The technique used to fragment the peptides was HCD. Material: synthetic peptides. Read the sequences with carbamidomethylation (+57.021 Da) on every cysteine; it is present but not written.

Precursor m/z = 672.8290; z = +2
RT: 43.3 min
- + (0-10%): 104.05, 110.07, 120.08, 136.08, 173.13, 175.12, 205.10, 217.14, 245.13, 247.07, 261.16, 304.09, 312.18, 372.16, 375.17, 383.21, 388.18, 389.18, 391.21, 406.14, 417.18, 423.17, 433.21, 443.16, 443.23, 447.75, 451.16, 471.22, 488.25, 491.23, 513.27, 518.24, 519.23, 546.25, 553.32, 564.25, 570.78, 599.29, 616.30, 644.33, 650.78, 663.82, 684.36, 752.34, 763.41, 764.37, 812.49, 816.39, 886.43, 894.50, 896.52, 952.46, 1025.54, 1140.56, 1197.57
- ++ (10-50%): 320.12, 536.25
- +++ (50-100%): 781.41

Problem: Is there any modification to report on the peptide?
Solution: No, nothing to report.

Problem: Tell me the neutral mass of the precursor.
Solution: In daltons, 1343.643, from (m/z − 1.00728) × 2.

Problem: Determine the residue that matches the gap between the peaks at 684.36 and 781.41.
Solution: With a residue mass of 97.05, proline (P) matches the gap of 97.05.

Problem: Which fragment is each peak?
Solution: 175.12: y1 +R, 312.18: y2 +H, 383.21: y3 +A, 553.32: y5 +GL, 684.36: y6 +M, 781.41: y7 +P, 391.21: y7++, 894.50: y8 +L, 447.75: y8++, 1025.54: y9 +M, 513.27: y9++, 1140.56: y10 +D, 570.78: y10++, 1197.57: y11 +G, 599.29: y11++, 205.10: b2 +FG, 320.12: b3 +D, 451.16: b4 +M, 564.25: b5 +L, 423.17: a4, 536.25: a5, 663.82: precursor-H2O++, 217.14: ML-CO internal, 245.13: ML internal, 247.07: DM internal, 304.09: GDM internal, 417.18: GDML internal, 104.05: immonium M, 110.07: immonium H, 120.08: immonium F

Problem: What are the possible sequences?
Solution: {"FGDMLPMGLAHR": "99%"}